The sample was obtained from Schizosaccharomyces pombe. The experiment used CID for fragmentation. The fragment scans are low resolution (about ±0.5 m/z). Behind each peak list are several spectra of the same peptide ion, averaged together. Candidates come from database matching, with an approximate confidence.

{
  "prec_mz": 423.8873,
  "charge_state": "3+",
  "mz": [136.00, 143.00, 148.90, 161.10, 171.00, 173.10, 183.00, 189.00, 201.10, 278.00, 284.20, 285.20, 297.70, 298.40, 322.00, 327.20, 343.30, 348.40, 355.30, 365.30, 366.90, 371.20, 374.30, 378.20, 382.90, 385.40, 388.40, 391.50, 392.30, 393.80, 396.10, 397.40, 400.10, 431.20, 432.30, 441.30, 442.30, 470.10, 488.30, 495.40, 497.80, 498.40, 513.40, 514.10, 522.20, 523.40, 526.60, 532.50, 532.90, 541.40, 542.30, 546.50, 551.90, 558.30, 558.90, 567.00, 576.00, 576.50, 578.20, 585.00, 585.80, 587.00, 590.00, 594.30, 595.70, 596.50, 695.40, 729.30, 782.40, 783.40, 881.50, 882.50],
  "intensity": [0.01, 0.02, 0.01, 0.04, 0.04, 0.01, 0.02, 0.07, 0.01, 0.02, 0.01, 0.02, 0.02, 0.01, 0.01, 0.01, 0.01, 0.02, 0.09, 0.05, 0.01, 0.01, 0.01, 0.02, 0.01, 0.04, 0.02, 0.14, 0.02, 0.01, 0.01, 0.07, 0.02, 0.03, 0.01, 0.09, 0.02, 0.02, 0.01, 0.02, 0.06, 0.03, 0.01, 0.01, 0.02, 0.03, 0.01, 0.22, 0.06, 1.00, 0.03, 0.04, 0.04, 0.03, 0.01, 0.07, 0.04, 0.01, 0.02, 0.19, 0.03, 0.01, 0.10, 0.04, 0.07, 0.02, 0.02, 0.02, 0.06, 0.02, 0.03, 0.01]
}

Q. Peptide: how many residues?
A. 11 amino acid residues.

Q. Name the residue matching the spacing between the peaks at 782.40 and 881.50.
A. A difference of 99.10 is observed; it matches valine (V), residue mass 99.07.

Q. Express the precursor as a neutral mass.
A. 1268.640 Da, calculated as (m/z − 1.00728) × 3.

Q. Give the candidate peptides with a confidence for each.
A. TSSLVSTYFHK
Assignment confidence: 99%

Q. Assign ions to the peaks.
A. 541.40 [y9^2] | 532.50 [y9-H2O^2] | 585.00 [y10^2] | 391.50 [y6^2] | 355.30 [y9-H2O^3] | 441.30 [y7^2] | 189.00 [b2] | 497.80 [y8^2] | 782.40 [y6] | 594.30 [y4] | 161.10 [a2] | 171.00 [b2-H2O] | 431.20 [y3] | 881.50 [y7] | 783.40 [y6 iso1] | 432.30 [y3 iso1] | 882.50 [y7 iso1]

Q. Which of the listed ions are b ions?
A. b2.